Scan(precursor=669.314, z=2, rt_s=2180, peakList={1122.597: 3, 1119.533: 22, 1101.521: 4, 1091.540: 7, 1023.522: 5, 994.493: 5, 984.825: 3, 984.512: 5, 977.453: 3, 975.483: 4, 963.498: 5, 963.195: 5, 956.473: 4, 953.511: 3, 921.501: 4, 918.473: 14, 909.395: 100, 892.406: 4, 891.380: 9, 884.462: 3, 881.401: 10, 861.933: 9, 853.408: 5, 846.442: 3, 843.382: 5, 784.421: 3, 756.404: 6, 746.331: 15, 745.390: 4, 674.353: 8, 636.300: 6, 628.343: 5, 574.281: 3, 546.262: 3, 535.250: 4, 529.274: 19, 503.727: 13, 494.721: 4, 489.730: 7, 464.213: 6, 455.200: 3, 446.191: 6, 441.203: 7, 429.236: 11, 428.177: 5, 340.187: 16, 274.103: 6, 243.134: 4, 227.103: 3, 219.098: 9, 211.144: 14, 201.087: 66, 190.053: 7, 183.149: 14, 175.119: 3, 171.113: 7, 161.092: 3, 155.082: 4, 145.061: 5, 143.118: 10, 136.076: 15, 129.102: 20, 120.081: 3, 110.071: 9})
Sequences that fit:
* SGETAKGDYPLEA (99%)
Formula: C57H88N14O23
Explained intensity: 61%
Cleavages seen: 8 of 12
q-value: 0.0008
Protein's organism: Homo sapiens
Observed mass: 1336.613 Da
Order not fixed by the main ion series: S1-G2, T4-A5, G7-D8, E12-A13
Annotated peaks: y2+ +EA at 219.10, y4+ +PL at 429.24, b2+ +SG at 145.06, b3+ +E at 274.10, b5+ +TA at 446.19, b6+ +K at 574.28, b8+ +GD at 746.33, b9+ +Y at 909.40, b9++ at 455.20, b10++ +P at 503.73, b11+ +L at 1119.53, y2-H2O+ at 201.09, b5-H2O+ at 428.18, b9-H2O+ at 891.38, b10-H2O++ at 494.72, b11-H2O+ at 1101.52, a9+ at 881.40, a11+ at 1091.54, internal PL-CO at 183.15, internal PL at 211.14, internal LE at 243.13, internal PLE at 340.19, internal KGDY at 464.21, immonium Y at 136.08

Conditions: Organisms in this study: Escherichia coli and Homo sapiens. Sample conditions: strain: A549; material: cells. Which protease was used? None; the peptides were measured undigested. The instrument was Orbitrap Exploris 480, and the fragmentation method was HCD.